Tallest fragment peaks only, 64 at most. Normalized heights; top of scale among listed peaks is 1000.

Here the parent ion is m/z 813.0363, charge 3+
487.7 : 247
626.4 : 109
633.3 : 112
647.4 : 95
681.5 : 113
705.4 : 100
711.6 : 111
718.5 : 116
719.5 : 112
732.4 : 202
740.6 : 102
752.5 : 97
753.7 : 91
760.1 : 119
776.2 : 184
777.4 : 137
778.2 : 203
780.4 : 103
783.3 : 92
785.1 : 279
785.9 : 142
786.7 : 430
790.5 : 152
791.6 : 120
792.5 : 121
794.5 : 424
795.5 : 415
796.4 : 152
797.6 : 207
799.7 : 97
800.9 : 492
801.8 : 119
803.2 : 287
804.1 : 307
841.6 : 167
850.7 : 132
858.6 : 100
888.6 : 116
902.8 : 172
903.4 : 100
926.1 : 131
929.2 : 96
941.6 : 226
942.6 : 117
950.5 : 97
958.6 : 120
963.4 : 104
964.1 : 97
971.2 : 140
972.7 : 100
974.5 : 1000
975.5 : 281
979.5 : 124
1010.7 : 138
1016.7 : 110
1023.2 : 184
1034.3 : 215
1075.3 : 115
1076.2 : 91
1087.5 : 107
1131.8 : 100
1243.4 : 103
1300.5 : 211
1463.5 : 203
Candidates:
1. FGTVEVTC(cam)EGYGYPDDPYVLR - 0.90
Mods: carbamidomethylation on C8
Mass error: -3.0 ppm
Backbone bonds with an ion: 6 of 20
Order not fixed by the main ion series: F1-V6, T7-Y11, P14-D16, P17-V19, L20-R21
Peak assignments: 647.4 -> y(5) | 974.5 -> y(8) +PDD | 487.7 -> y(8)++ | 902.8 -> y(15)++ | 633.3 -> b(6) | 1243.4 -> b(11) | 1300.5 -> b(12) +G | 1463.5 -> b(13) +Y | 732.4 -> b(13)++ | 1075.3 -> b(19)++ | 975.5 -> y(8) iso1

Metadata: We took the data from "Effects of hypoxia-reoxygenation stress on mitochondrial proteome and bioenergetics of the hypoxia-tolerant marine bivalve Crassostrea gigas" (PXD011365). The sample was taken from Magallana gigas. Gill mitochondria isolated; total proteins separated by 1D PAGE and in-gel trypsin digested (LTQ Orbitrap Classic), or phosphoproteins enriched with Pro-Q Diamond, short 1D PAGE cleanup, in-gel digestion, StageTips; C18 nanoLC, data-dependent CID MS/MS on LTQ Orbitrap Velos. Sample details: material: gill mitochondria; extract: phosphoprotein-enriched mitochondrial proteins. The peptides result from digestion with trypsin. Fragments were measured at unit resolution, so match them within 0.5 m/z.